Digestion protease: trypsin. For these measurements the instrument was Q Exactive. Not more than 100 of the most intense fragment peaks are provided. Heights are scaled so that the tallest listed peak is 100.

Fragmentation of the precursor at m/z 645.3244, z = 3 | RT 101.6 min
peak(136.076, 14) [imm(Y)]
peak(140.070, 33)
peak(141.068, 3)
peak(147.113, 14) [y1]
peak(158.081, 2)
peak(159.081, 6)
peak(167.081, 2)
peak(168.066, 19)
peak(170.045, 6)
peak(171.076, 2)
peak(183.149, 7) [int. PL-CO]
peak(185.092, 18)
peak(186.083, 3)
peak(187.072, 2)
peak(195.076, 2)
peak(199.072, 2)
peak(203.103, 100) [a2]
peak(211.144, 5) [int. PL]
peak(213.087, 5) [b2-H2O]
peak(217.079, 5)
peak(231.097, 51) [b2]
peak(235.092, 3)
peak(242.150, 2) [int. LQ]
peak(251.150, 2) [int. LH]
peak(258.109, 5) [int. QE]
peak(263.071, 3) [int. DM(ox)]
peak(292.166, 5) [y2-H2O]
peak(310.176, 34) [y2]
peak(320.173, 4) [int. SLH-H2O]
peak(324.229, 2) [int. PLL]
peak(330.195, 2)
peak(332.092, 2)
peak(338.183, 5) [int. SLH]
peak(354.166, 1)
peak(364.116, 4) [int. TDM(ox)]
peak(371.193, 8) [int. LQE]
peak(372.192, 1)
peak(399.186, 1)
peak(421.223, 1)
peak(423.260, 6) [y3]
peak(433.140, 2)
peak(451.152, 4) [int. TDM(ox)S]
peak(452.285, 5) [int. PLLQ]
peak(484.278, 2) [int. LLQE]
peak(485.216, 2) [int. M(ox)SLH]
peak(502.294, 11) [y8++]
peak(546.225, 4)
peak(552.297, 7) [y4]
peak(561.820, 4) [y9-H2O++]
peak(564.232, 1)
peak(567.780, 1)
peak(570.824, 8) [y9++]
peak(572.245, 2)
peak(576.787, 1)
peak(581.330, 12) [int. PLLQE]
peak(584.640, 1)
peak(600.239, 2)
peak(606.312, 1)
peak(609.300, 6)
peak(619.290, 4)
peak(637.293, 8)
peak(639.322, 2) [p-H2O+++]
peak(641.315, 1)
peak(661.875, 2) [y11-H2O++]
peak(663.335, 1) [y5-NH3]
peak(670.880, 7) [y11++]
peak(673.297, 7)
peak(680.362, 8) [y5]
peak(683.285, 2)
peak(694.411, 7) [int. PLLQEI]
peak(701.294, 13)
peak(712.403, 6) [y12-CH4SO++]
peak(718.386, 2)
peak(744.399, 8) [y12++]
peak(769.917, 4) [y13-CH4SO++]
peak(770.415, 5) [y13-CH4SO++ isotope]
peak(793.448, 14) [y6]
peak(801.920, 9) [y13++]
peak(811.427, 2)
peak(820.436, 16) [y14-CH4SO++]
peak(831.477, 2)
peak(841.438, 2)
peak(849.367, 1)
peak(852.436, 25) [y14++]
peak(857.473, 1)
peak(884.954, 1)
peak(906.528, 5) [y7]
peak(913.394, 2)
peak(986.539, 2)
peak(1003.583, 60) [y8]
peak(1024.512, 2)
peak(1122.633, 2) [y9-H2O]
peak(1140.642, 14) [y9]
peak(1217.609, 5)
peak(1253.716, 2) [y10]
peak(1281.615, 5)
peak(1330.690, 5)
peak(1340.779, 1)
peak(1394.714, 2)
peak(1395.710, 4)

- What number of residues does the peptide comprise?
  16 residues in total.

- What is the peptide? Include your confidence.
  TETDM(ox)SLHPLLQEIYK
Confidence: 99%